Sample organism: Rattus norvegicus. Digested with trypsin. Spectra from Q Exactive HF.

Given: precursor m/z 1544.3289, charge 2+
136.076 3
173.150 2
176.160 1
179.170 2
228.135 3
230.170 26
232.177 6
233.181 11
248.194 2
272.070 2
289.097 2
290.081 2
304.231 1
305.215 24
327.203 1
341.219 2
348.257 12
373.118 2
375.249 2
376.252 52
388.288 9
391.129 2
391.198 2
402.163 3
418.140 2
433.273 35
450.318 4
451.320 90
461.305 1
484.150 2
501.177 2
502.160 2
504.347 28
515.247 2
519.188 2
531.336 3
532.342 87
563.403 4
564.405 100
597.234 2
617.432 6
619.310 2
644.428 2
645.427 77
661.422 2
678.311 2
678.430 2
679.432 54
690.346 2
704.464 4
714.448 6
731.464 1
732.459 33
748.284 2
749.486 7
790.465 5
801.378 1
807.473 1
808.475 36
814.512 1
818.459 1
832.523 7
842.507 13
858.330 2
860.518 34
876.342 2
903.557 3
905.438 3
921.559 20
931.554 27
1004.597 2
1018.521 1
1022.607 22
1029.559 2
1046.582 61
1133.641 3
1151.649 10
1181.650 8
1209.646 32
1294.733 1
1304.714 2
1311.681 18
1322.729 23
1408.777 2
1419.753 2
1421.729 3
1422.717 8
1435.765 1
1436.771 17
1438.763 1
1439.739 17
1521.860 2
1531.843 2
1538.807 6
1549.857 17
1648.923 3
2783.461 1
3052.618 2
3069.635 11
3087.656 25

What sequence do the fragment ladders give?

The precursor at m/z 1544.3289 with charge 2+ has a neutral mass of 3086.643 Da.

y ions: C-terminus first, starting mass water plus a proton (19.018):
y1 451.320: +432.302 = K(+304.21)
y2 564.405: +113.085 = L/I
y3 679.432: +115.027 = D
y4 808.475: +129.043 = E
y5 921.559: +113.084 = L/I
y6 1022.607: +101.048 = T
y7 1151.649: +129.042 = E
y8 1311.681: +160.032 = C(+57.02)
y9 1439.739: +128.058 = Q
y10 1538.807: +99.068 = V
What is left from the last y ion to MH+: 1548.84 = a gap, not read here

b series, read from the N-terminus, beginning at a proton (1.007):
b1 376.252: +375.245 = A with the terminal +304.21
b2 433.273: +57.021 = G
b3 532.342: +99.069 = V
b4 645.427: +113.085 = L/I
b5 732.459: +87.032 = S
b6 860.518: +128.059 = Q
b7 931.554: +71.036 = A
b8 1046.582: +115.028 = D
b9 1209.646: +163.064 = Y
b10 1322.729: +113.083 = L/I
b11 1436.771: +114.042 = N
b12 1549.857: +113.086 = L/I
b13 1648.923: +99.066 = V

Peptide: [+304.2071]-AGVLSQADYLNLVQC[+57.0215]ETLEDLK[+304.2071] | calculated mass: 3086.645 Da. These steps cannot tell L from I.

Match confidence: high
Explained peaks: 451.320 (y1), 564.405 (y2), 679.432 (y3), 808.475 (y4), 921.559 (y5), 1022.607 (y6), 1151.649 (y7), 1311.681 (y8), 1439.739 (y9), 1538.807 (y10), 376.252 (b1), 433.273 (b2), 532.342 (b3), 645.427 (b4), 732.459 (b5), 860.518 (b6), 931.554 (b7), 1046.582 (b8), 1209.646 (b9), 1322.729 (b10), 1436.771 (b11), 1549.857 (b12), 1648.923 (b13), 661.422 (y3-H2O), 790.465 (y4-H2O), 1004.597 (y6-H2O), 1133.641 (y7-H2O), 1421.729 (y9-H2O), 1422.717 (y9-NH3), 714.448 (b5-H2O), 842.507 (b6-H2O), 1029.559 (b8-NH3), 1304.714 (b10-H2O), 1419.753 (b11-NH3), 1531.843 (b12-H2O), 348.257 (a1), 504.347 (a3), 617.432 (a4), 704.464 (a5), 832.523 (a6), 903.557 (a7), 1181.650 (a9), 1294.733 (a10), 1408.777 (a11), 1521.860 (a12), 3087.656 (p), 228.135 (LN internal), 272.070 (C[+57.0215]E-H2O internal), 289.097 (QC[+57.0215] internal), 290.081 (C[+57.0215]E internal), 327.203 (NLV internal), 341.219 (LNL internal), 373.118 (C[+57.0215]ET-H2O internal), 391.129 (C[+57.0215]ET internal), 391.198 (YLN internal), 402.163 (SQAD internal), 418.140 (QC[+57.0215]E internal), 519.188 (QC[+57.0215]ET internal), 136.076 (immonium Y), 305.215 (cleaved tag)